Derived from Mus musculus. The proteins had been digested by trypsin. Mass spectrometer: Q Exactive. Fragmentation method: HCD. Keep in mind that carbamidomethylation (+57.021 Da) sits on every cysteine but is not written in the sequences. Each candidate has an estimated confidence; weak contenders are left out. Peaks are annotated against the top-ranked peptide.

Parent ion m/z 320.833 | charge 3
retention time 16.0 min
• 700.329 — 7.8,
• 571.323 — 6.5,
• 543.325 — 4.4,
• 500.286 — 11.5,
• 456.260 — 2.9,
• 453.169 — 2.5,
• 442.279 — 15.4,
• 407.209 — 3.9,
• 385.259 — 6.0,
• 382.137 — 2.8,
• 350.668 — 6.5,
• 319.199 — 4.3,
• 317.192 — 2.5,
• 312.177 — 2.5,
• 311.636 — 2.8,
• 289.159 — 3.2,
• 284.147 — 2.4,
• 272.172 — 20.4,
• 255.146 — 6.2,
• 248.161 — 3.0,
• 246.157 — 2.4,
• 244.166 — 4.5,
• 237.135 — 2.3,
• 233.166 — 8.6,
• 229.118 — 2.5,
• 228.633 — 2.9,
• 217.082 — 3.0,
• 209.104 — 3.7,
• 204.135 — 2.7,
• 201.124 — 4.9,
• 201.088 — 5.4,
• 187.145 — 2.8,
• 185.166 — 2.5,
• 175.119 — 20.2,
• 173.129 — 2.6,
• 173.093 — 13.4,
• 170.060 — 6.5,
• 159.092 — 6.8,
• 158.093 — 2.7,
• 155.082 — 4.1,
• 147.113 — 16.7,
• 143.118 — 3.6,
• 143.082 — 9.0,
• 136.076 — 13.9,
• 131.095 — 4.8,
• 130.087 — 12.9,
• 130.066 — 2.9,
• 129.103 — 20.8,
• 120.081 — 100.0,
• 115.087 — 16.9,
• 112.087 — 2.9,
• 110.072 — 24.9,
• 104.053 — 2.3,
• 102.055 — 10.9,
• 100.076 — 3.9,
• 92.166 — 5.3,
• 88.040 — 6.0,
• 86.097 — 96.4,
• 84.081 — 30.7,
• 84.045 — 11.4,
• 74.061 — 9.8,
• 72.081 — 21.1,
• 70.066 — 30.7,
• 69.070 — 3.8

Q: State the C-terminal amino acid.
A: Lysine, i.e. K.

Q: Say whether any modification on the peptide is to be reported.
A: None.

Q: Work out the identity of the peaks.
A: 147.11 y1 +K, 74.06 y1 2+, 248.16 y2 +T, 319.20 y3 +A, 456.26 y4 +H, 228.63 y4 2+, 700.33 y6 +DE, 350.67 y6 2+, 407.21 y7 2+ +I, 129.10 y1-H2O, 130.09 y1-NH3, 284.15 y5-H2O 2+, 233.17 a2, 155.08 internal-AT-H2O, 173.09 internal-AT, 201.12 internal-ID-CO, 209.10 internal-HA, 229.12 internal-ID, 382.14 internal-DEH, 84.05 imm. E-H2O, 84.08 imm. K-NH3, 86.10 imm. L/I, 88.04 imm. D, 102.06 imm. E, 110.07 imm. H, 120.08 imm. F

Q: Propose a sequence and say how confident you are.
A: FIDEHATK (prob. 99%)

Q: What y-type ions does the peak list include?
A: y1, y2, y3, y4, y6 and y7.

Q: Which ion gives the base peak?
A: The identity of the m/z 120.081 peak is imm. F: the immonium ion of phenylalanine.

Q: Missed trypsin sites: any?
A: Missed cleavages: none.